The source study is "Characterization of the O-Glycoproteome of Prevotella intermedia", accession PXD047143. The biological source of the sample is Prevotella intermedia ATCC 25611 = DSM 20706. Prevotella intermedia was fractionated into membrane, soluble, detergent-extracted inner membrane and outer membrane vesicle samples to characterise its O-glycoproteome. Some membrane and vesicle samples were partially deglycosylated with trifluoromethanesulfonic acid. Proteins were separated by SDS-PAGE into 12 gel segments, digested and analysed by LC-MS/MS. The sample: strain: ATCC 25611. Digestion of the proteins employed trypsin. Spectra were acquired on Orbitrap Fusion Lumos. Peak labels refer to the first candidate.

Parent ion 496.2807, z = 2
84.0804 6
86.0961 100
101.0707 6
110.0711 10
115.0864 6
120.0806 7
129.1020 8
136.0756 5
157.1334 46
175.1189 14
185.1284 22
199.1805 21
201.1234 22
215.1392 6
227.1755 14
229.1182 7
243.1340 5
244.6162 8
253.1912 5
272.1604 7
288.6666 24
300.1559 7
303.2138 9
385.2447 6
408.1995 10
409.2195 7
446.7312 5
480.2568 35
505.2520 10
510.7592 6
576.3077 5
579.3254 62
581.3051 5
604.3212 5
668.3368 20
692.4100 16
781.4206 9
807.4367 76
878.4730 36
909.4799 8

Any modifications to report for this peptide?
Yes. Modification list: deamidation on N3.

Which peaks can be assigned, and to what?
175.1189 = y1; 409.2195 = y3; 480.2568 = y4; 579.3254 = y5; 692.4100 = y6; 807.4367 = y7; 878.4730 = y8; 185.1284 = b2; 300.1559 = b3; 157.1334 = a2; 272.1604 = a3; 201.1234 = internal-N(deam)L-CO; 229.1182 = internal-N(deam)L; 86.0961 = imm(L/I); 120.0806 = imm(F)

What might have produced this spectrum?
LAN(deam)LVASFR
Certainty: confident

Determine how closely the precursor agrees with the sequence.
Calc. m/z 496.2822, error -3.0 ppm.